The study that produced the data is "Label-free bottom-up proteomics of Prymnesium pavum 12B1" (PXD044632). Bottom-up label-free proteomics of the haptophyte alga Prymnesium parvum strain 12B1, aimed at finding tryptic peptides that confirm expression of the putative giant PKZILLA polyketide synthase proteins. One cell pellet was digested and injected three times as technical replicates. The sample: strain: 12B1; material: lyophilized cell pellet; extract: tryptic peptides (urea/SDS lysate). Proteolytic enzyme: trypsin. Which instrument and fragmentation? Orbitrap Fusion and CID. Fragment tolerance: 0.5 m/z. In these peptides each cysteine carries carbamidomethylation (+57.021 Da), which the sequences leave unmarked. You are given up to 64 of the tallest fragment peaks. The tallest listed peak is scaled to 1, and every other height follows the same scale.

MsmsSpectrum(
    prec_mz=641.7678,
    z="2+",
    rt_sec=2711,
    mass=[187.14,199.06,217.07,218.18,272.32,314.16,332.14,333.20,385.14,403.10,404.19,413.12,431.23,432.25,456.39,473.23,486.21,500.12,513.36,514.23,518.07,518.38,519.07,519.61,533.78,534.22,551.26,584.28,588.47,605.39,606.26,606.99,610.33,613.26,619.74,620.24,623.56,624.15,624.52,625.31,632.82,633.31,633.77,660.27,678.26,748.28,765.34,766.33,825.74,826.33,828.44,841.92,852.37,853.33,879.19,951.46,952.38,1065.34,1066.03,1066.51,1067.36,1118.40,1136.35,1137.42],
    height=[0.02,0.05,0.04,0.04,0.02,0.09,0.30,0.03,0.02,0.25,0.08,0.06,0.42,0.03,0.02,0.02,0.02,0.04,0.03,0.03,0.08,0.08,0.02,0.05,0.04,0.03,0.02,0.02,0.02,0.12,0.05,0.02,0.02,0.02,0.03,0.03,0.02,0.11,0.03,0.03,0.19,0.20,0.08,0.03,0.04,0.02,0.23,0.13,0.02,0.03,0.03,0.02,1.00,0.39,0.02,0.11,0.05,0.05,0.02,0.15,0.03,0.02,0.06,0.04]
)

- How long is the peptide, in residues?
  11 residues in total.

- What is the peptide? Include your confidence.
  DTDVSCSNWAK [firm]

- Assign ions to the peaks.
  b2-H2O = 199.06 | b2 = 217.07 | b3-H2O = 314.16 | b3 = 332.14 | a4 = 403.10 | b4-H2O = 413.12 | b4 = 431.23 | b4 M+1 = 432.25 | y4 or b5 = 518.38 | y9^2 = 533.78 | y10^2 = 584.28 | y5 = 605.39 | y5 M+1 = 606.26 | precursor-H2O^2 = 632.82 | b6-H2O = 660.27 | b6 = 678.26 | y6 or b7 = 765.34 | y7 = 852.37 | y7 M+1 = 853.33 | y8 = 951.46 | y8 M+1 = 952.38 | b9 = 1065.34 | y9 = 1066.51 | y9 M+1 = 1067.36 | b10-H2O = 1118.40 | b10 = 1136.35 | b10 M+1 = 1137.42

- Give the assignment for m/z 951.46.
  The ion y8 gives the peak at m/z 951.46; it corresponds to the last 8 residues (VSCSNWAK), charge 1+.

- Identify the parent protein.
  ShKT domain-containing protein (AB1Y20_019790, A0AB34JVN0), residues 65 to 75.

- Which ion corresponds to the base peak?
  The peak at m/z 852.37 is the ion y7, which here means the last 7 residues (SCSNWAK), charge 1+.

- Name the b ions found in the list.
  b2, b3, b4, b6, b9 and b10.